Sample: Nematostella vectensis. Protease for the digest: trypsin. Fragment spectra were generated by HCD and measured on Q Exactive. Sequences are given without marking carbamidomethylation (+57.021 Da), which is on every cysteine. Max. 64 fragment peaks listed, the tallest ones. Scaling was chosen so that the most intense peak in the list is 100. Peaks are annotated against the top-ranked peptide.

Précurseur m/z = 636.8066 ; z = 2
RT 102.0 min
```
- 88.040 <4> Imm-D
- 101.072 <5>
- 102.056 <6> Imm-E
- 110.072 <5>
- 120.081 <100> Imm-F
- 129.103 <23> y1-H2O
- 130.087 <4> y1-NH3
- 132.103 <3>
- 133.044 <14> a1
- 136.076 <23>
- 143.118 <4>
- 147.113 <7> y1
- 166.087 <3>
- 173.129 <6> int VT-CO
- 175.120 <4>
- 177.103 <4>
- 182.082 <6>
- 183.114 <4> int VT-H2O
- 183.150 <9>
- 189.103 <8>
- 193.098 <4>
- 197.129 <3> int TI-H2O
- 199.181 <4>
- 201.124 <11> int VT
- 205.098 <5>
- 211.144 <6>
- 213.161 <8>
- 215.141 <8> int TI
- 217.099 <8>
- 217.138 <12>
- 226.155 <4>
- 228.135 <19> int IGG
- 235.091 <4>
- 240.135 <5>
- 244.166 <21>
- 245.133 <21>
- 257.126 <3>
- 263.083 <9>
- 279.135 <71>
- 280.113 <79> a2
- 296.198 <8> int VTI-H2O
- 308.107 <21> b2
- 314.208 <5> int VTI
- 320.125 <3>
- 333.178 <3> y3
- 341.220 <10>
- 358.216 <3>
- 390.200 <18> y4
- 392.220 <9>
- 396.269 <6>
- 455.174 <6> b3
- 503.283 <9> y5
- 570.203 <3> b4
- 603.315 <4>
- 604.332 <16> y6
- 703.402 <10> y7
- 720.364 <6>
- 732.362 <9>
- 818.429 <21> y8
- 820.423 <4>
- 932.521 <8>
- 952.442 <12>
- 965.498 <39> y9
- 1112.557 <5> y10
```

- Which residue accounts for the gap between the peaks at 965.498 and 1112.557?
  The difference is 147.059, which corresponds to phenylalanine (F), residue mass 147.068.

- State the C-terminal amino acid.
  K, lysine.

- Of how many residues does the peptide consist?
  Residue count: 11.

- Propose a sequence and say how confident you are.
  1. CFFDVTIGGEK - 0.99

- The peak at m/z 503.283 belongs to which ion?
  The peak at m/z 503.283 comes from y5, that is, the last 5 residues (IGGEK), charge 1+.

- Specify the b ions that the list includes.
  b2, b3 and b4.

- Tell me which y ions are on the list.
  y1, y3, y4, y5, y6, y7, y8, y9 and y10.